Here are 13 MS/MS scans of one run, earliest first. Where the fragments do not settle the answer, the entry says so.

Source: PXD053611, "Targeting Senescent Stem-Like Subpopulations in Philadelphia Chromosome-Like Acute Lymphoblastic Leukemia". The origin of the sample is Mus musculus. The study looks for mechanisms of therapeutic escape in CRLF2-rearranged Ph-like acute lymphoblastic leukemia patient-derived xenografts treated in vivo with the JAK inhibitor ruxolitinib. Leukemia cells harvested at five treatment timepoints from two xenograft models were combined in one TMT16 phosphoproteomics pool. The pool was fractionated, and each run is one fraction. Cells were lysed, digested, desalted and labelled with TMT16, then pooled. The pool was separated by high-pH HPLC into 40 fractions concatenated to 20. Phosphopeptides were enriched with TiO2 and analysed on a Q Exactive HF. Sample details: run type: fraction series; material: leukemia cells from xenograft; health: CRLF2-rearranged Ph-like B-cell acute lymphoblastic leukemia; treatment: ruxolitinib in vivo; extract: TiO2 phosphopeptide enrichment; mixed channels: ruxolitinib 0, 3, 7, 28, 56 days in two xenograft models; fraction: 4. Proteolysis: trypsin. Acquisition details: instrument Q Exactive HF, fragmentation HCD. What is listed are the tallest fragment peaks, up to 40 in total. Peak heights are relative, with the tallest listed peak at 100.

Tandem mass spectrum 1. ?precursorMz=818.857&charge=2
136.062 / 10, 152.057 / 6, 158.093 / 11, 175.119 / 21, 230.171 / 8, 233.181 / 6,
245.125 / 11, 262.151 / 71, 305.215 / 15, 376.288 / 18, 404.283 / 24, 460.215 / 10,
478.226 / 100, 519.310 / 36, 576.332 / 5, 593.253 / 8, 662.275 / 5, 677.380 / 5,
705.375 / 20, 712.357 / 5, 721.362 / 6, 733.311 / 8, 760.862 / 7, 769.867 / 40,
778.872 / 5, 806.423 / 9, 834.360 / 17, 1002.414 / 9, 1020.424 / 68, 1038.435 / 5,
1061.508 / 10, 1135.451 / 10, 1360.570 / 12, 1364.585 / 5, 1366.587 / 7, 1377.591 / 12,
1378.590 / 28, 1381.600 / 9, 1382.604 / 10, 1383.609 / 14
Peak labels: none
Peptide matches: unassigned

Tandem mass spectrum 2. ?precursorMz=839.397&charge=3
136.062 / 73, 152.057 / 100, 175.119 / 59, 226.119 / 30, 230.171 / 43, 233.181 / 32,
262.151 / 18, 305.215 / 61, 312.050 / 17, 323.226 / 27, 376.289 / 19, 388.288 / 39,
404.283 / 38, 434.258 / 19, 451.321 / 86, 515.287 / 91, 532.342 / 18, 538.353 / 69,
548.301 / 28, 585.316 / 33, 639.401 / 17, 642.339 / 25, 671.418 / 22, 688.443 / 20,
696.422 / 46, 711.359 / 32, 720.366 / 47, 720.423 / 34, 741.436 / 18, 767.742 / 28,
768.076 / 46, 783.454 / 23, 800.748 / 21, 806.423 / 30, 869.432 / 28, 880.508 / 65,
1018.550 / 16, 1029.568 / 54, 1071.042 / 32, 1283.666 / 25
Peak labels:
y1 +K[TMTpro]	451.321
y2 +S	538.353
y3 +T	639.401
y4 +G	696.422
y5 +S	783.454
y6 +P	880.508
b1 +[TMTpro]-V	404.283
b2 +Q	532.342
b3 +R	688.443
b6 +PED	1029.568
b6++	515.287
b3-NH3	671.418
b8-H3PO4++	585.316
b10-H3PO4	1283.666
b10-H3PO4++	642.339
a1	376.289
whole tag	305.215
Peptide matches:
1. [TMTpro]-VQRPEDAS[Phospho]GGSS[Phospho]PSGTSK[TMTpro] selected as M+1 [0.85]
2. [TMTpro]-VQRPEDAS[Phospho]GGS[Phospho]SPSGTSK[TMTpro] selected as M+1 [0.15]
The doubt is over which residue is modified.

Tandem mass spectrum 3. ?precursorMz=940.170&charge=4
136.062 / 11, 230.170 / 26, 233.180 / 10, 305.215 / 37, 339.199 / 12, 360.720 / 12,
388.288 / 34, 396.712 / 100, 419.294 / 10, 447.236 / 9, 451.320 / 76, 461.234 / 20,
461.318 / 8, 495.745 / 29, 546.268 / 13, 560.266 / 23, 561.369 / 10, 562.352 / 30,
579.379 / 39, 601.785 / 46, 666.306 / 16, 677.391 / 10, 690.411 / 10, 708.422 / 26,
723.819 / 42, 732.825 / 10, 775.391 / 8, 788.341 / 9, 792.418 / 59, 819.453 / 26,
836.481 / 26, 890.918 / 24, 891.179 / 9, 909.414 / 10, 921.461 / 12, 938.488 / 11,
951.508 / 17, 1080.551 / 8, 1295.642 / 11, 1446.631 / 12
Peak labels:
y1 +K[TMTpro]	451.320
y2 +Q	579.379
y3 +E	708.422
b1 +[TMTpro]-R	461.318
b8++	495.745
b9++ +E	560.266
y2-H2O	561.369
y2-NH3	562.352
y3-H2O	690.411
whole tag	305.215
Peptide matches:
1. [TMTpro]-RGGGGGDEEPGEYQHIQTES[Phospho]PES[Phospho]ADEQK[TMTpro] selected as M+2 [0.20]
2. [TMTpro]-RGGGGGDEEPGEY[Phospho]QHIQTES[Phospho]PESADEQK[TMTpro] selected as M+2 [0.15]
3. [TMTpro]-RGGGGGDEEPGEYQHIQT[Phospho]ES[Phospho]PESADEQK[TMTpro] selected as M+2 [0.10]
4. [TMTpro]-RGGGGGDEEPGEY[Phospho]QHIQTESPES[Phospho]ADEQK[TMTpro] selected as M+2 [0.05]
The doubt is over which residue is modified.

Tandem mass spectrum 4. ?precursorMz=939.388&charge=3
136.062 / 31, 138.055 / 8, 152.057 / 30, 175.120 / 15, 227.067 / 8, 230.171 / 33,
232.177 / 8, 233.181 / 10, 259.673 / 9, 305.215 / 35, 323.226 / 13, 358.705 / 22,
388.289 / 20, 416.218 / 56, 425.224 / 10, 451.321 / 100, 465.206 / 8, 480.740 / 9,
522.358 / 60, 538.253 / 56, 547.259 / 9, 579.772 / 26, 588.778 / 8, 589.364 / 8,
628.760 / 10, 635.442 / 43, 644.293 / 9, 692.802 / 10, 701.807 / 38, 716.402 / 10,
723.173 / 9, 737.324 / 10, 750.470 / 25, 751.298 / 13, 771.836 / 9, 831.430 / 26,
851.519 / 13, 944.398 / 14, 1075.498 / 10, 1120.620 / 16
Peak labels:
y1 +K[TMTpro]	451.321
y2 +A	522.358
y3 +L	635.442
y4 +D	750.470
y5 +T	851.519
b2++ +[TMTpro]-GR	259.673
b5++ +ES[Phospho]D	465.206
y8-H3PO4	1120.620
b4-H3PO4	716.402
b4-H3PO4++	358.705
b5-H3PO4	831.430
b5-H3PO4++	416.218
b6-H3PO4++	480.740
b7-H3PO4	1075.498
b7-H3PO4++	538.253
b8-H3PO4++	628.760
whole tag	305.215
Peptide matches:
1. [TMTpro]-GRES[Phospho]DEDT[Phospho]EDAS[Phospho]ETDLAK[TMTpro] [0.95]

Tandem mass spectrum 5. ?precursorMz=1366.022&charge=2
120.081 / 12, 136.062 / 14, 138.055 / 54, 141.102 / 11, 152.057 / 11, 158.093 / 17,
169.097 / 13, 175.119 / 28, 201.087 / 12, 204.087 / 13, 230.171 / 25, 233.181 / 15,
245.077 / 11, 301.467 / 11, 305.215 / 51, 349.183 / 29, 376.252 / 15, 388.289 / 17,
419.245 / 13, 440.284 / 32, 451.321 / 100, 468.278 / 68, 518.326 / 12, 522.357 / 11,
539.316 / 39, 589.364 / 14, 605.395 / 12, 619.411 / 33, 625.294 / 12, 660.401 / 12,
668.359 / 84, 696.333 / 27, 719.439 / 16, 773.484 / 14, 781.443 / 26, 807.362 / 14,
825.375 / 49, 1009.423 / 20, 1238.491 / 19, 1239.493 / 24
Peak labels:
y1 +R	175.119
y3 +SS	349.183
y5 +FE	625.294
y6 +A	696.333
y7 +E	825.375
b1 +[TMTpro]-Y	468.278
b2 +A	539.316
b3 +E	668.359
b4 +I	781.443
y1-NH3	158.093
y7-H2O	807.362
y9-H3PO4	1009.423
y11-H3PO4	1238.491
a1	440.284
internal-AE	201.087
internal-DE	245.077
imm F	120.081
whole tag	305.215
y11-H3PO4 isotope	1239.493
Peptide matches:
1. [TMTpro]-YAEIS[Phospho]SDEDNDS[Phospho]DEAFESSR selected as M+1 [0.50]
2. [TMTpro]-YAEISS[Phospho]DEDNDS[Phospho]DEAFESSR selected as M+1 [0.45]
The doubt is over which residue is modified.

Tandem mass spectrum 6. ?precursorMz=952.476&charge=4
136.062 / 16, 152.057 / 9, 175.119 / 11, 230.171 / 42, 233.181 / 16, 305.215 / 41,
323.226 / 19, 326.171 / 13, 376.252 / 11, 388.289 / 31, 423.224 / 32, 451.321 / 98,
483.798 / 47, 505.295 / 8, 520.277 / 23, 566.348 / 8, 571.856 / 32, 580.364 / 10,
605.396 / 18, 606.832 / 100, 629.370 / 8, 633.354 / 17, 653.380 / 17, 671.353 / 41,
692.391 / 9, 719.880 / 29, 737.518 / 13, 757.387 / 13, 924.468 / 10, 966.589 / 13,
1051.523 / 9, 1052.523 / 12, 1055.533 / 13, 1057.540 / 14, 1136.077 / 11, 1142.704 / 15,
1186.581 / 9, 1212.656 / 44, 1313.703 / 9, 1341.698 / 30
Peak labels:
y1 +K[TMTpro]	451.321
y2 +D	566.348
y3 +S	653.380
y5 +GK[TMTpro]	1142.704
y5++	571.856
y6++ +D	629.370
y9+++ +GED	520.277
b1 +[TMTpro]-K[TMTpro]	737.518
b3 +ND	966.589
b3++	483.798
b5 +MD	1212.656
b5++	606.832
b6 +E	1341.698
b6++	671.353
b7++ +P	719.880
y12-H3PO4++	924.468
a6	1313.703
internal-PLD	326.171
internal-PPLD	423.224
internal-DGK[TMTpro]S	692.391
whole tag	305.215
Peptide matches:
1. [TMTpro]-K[TMTpro]NDMDEPPPLDYGS[Phospho]GEDDGK[TMTpro]SDK[TMTpro] selected as M+1 [0.90]
2. [TMTpro]-K[TMTpro]NDMDEPPPLDY[Phospho]GSGEDDGK[TMTpro]SDK[TMTpro] selected as M+1 [0.10]
The doubt is over which residue is modified.

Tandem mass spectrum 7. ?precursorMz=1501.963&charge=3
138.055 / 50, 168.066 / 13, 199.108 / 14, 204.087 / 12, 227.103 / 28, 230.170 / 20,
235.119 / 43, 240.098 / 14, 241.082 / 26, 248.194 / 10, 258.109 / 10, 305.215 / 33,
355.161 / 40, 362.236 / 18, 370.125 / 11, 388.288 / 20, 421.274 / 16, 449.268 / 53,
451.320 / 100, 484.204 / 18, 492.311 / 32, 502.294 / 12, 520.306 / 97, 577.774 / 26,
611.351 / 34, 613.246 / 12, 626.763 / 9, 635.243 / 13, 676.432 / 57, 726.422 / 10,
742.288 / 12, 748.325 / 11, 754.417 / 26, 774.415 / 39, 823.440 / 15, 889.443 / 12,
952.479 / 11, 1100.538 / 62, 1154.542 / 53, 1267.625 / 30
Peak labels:
y1 +K[TMTpro]	451.320
y2 +C[Carbamidomethyl]	611.351
y3 +Y	774.415
y4 +D	889.443
y6 +PN	1100.538
b1 +[TMTpro]-G	362.236
b2 +S	449.268
b3 +A	520.306
b5 +PH	754.417
b9++	626.763
b3-H2O	502.294
b6-H3PO4	823.440
b7-H3PO4	952.479
b9-H3PO4	1154.542
b9-H3PO4++	577.774
b10-H3PO4	1267.625
a2	421.274
a3	492.311
a5	726.422
internal-PE-CO	199.108
internal-PE	227.103
internal-PH	235.119
internal-EQ-H2O	240.098
internal-EQ	258.109
internal-PEQ	355.161
internal-PEQE	484.204
internal-PEQEE	613.246
internal-PEQEEE	742.288
whole tag	305.215
Peptide matches:
1. [TMTpro]-GSAPHS[Phospho]ESDIPEQEEEILGS[Phospho]DDDEQEDPNDYC[Carbamidomethyl]K[TMTpro] selected as M+1 [0.55]
2. [TMTpro]-GSAPHSES[Phospho]DIPEQEEEILGS[Phospho]DDDEQEDPNDYC[Carbamidomethyl]K[TMTpro] selected as M+1 [0.30]
The doubt is over which residue is modified.

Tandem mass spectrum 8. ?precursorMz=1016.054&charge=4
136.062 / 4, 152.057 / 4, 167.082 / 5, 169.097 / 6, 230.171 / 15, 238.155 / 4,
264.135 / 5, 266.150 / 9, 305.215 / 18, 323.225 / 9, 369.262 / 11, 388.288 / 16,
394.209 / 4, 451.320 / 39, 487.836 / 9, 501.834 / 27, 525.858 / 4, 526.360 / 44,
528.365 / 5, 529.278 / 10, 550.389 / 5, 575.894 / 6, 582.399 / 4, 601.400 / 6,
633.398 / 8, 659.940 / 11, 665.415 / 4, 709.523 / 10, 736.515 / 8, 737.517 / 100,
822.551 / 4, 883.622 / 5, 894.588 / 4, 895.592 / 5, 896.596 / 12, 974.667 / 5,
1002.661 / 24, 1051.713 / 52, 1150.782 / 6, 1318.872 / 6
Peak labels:
y1 +K[TMTpro]	451.320
y2 +K[TMTpro]	883.622
y4 +PA	1051.713
y4++	526.360
y5 +V	1150.782
y5++	575.894
y7 +PA	1318.872
y7++	659.940
b1 +[TMTpro]-K[TMTpro]	737.517
b1++	369.262
b4 +PPA	1002.661
b4++	501.834
b7-H3PO4++	633.398
a1	709.523
a4	974.667
internal-PA	169.097
internal-PPA	266.150
internal-PAK[TMTpro]	601.400
whole tag	305.215
Peptide matches:
1. [TMTpro]-K[TMTpro]PPAPPS[Phospho]PVQSQSPSTNWS[Phospho]PAVPAK[TMTpro]K[TMTpro] selected as M+1 [0.35]
2. [TMTpro]-K[TMTpro]PPAPPS[Phospho]PVQSQS[Phospho]PSTNWSPAVPAK[TMTpro]K[TMTpro] selected as M+1 [0.30]
3. [TMTpro]-K[TMTpro]PPAPPS[Phospho]PVQSQSPS[Phospho]TNWSPAVPAK[TMTpro]K[TMTpro] selected as M+1 [0.10]
4. [TMTpro]-K[TMTpro]PPAPPS[Phospho]PVQS[Phospho]QSPSTNWSPAVPAK[TMTpro]K[TMTpro] selected as M+1 [0.10]
The doubt is over which residue is modified.

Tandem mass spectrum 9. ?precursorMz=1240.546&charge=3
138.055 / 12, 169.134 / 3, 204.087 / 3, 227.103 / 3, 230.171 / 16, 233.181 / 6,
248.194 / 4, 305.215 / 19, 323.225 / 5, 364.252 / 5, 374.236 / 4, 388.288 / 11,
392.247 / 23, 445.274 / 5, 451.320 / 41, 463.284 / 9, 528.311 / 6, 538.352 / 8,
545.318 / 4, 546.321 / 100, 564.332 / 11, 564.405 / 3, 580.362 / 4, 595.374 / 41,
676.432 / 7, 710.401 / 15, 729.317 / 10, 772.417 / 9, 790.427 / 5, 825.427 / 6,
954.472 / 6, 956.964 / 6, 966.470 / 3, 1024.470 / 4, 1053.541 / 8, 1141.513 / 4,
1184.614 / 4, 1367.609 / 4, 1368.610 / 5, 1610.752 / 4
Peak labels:
y1 +K[TMTpro]	451.320
y2 +S	538.352
y3 +G	595.374
y4 +D	710.401
y5 +D	825.427
y6 +E	954.472
y7 +V	1053.541
b1 +[TMTpro]-S	392.247
b2 +A	463.284
b3 +T	564.332
b5 +PE	790.427
y12-H3PO4	1610.752
b2-H2O	445.274
b3-H2O	546.321
b5-H2O	772.417
b9-H3PO4	1184.614
b15-H3PO4++	956.964
a1	364.252
internal-PE	227.103
whole tag	305.215
Peptide matches:
1. [TMTpro]-SATPEPVT[Phospho]DNRDVEDMELS[Phospho]DVEDDGSK[TMTpro] selected as M+1 [0.90]
2. [TMTpro]-SAT[Phospho]PEPVTDNRDVEDMELS[Phospho]DVEDDGSK[TMTpro] selected as M+1 [0.10]
The doubt is over which residue is modified.

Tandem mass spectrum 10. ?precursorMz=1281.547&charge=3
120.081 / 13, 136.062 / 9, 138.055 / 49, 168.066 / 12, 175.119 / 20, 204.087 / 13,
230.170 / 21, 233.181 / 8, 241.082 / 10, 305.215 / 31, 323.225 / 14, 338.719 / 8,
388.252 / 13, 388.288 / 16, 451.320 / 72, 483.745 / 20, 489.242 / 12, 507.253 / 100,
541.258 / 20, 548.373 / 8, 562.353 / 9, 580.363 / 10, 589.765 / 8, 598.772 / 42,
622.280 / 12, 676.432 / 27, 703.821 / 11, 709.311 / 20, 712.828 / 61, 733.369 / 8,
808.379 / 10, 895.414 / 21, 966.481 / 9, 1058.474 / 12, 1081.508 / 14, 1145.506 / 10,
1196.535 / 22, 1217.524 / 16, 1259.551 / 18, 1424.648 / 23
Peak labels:
y1 +R	175.119
y5	507.253
y6 +D	622.280
y7 +S	709.311
y8 +V	808.379
y9 +S	895.414
y10 +Y	1058.474
y11 +S	1145.506
y12 +N	1259.551
b6	966.481
b6++	483.745
b7 +D	1081.508
b7++	541.258
b8 +D	1196.535
b8++	598.772
b10 +LD	1424.648
b10++	712.828
y5-H2O	489.242
b8-H2O++	589.765
b10-H2O++	703.821
imm F	120.081
whole tag	305.215
Peptide matches:
1. [TMTpro]-RSSSEDDDLDVES[Phospho]DFDDASINSYSVSDGSTSR selected as M+1 [0.50]
2. [TMTpro]-RSSSEDDDLDVESDFDDAS[Phospho]INSYSVSDGSTSR selected as M+1 [0.35]
The doubt is over which residue is modified.

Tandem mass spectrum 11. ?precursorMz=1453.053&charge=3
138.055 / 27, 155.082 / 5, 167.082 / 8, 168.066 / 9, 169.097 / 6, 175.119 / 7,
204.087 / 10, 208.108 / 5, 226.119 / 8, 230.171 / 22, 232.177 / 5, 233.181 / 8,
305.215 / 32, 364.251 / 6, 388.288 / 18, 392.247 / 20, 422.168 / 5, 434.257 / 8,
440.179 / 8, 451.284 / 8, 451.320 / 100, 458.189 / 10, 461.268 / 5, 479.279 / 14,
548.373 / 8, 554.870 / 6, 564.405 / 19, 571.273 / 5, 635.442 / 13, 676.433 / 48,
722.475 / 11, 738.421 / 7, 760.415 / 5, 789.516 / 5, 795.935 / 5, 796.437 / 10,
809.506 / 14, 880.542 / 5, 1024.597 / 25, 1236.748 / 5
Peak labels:
y1 +K[TMTpro]	451.320
y2 +L	564.405
y3 +A	635.442
y4 +S	722.475
y5 +S	809.506
y6 +A	880.542
y8 +GS	1024.597
y10 +LV	1236.748
b1 +[TMTpro]-S	392.247
b2 +S	479.279
b2-H2O	461.268
b5-CH4SO	760.415
a1	364.251
a2	451.284
internal-PG	155.082
whole tag	305.215
Peptide matches:
1. [TMTpro]-SSPM[Oxidation]TVK[TMTpro]SDDGLSTASS[Phospho]PEPGTS[Phospho]DLVGSASSALK[TMTpro] selected as M+2 [0.10]
2. [TMTpro]-SSPM[Oxidation]TVK[TMTpro]S[Phospho]DDGLSTASS[Phospho]PEPGTSDLVGSASSALK[TMTpro] selected as M+2 [0.05]
3. [TMTpro]-SSPM[Oxidation]T[Phospho]VK[TMTpro]SDDGLSTASS[Phospho]PEPGTSDLVGSASSALK[TMTpro] selected as M+2 [0.05]
4. [TMTpro]-SSPM[Oxidation]TVK[TMTpro]SDDGLS[Phospho]TASS[Phospho]PEPGTSDLVGSASSALK[TMTpro] selected as M+2 [0.05]
The doubt is over which residue is modified.

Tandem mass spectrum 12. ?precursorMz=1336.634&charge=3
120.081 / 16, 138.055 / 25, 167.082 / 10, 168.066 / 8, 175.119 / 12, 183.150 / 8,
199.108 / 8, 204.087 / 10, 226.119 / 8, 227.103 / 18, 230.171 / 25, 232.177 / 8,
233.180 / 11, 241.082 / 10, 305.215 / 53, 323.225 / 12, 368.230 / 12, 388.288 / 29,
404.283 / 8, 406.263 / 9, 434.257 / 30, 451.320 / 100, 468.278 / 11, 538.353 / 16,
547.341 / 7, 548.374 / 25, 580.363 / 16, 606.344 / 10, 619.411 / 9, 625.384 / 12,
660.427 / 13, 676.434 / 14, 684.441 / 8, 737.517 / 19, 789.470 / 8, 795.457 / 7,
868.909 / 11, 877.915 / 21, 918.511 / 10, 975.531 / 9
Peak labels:
y1 +K[TMTpro]	451.320
y2 +S	538.353
y3 +S	625.384
b1 +[TMTpro]-E	434.257
b2 +L	547.341
b3 +L	660.427
b4 +E	789.470
b5 +E	918.511
b6 +G	975.531
a1	406.263
imm F	120.081
whole tag	305.215
Peptide matches:
1. [TMTpro]-ELLEEGPQVQPS[Phospho]SEPEVSSTQEDLFDQSSK[TMTpro] [0.20]
2. [TMTpro]-ELLEEGPQVQPSSEPEVS[Phospho]STQEDLFDQSSK[TMTpro] [0.20]
3. [TMTpro]-ELLEEGPQVQPSS[Phospho]EPEVSSTQEDLFDQSSK[TMTpro] [0.15]
4. [TMTpro]-ELLEEGPQVQPSSEPEVSS[Phospho]TQEDLFDQSSK[TMTpro] [0.15]
The doubt is over which residue is modified.

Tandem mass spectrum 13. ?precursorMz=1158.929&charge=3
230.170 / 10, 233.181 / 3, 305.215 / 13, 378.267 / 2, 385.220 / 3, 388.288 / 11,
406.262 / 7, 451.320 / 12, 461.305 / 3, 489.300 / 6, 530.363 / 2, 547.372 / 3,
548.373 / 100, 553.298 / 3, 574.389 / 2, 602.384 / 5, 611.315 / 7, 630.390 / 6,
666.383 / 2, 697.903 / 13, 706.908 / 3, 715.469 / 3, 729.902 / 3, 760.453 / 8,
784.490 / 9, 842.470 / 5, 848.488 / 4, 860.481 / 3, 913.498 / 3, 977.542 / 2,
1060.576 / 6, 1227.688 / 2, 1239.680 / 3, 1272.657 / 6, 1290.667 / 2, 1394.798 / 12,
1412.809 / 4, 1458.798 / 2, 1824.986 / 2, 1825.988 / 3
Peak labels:
y1 +K[TMTpro]	451.320
y2 +P	548.373
y4 +PD	760.453
b1 +[TMTpro]-T	406.262
b2 +M[Oxidation]	553.298
b3 +I	666.383
y2-H2O	530.363
b2-CH4SO	489.300
b3-CH4SO	602.384
b4-CH4SO	715.469
b5-H3PO4	848.488
b10-H3PO4	1458.798
b10-H3PO4++	729.902
a1	378.267
internal-RLD	385.220
internal-PERLD	611.315
whole tag	305.215
Peptide matches:
1. [TMTpro]-TM[Oxidation]IIS[Phospho]PERLDPFADGGK[TMTpro]T[Phospho]PDPK[TMTpro] selected as M+1 [0.90]